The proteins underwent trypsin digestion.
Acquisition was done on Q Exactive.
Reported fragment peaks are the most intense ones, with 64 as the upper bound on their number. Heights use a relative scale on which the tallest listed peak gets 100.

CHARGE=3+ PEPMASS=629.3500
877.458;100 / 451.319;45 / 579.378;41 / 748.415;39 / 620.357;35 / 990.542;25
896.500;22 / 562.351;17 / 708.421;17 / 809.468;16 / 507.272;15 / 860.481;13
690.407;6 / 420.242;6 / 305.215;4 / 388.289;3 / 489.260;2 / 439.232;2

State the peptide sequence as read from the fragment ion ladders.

The precursor ion (m/z 629.3500, charge 3+) has a neutral mass of 1885.028 Da.

y ladder from the C-terminus, baseline water + proton = 19.018:
y1 451.319: +432.301 = K(+304.21)
y2 579.378: +128.059 = Q
y3 708.421: +129.043 = E
y4 809.468: +101.047 = T
y5 896.500: +87.032 = S
Mass difference, last y ion to MH+: 989.54 = an open gap

b ions, from the N-terminus, starting at a proton (1.007):
b1 420.242: +419.235 = D with the terminal +304.21
b2 507.272: +87.030 = S
b3 620.357: +113.085 = L/I
b4 748.415: +128.058 = Q
b5 877.458: +129.043 = E
b6 990.542: +113.084 = L/I

matched_peptide = [+304.2071]-DSLQELSTEQK[+304.2071]; calculated_mass = 1885.029 Da. The masses do not tell L from I, so that choice is not read from the ladders.

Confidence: almost certain, 99%
Marked peaks: 451.319 -> y1; 579.378 -> y2; 708.421 -> y3; 809.468 -> y4; 896.500 -> y5; 420.242 -> b1; 507.272 -> b2; 620.357 -> b3; 748.415 -> b4; 877.458 -> b5; 990.542 -> b6; 562.351 -> y2-NH3; 690.407 -> y3-H2O; 489.260 -> b2-H2O; 305.215 -> cleaved tag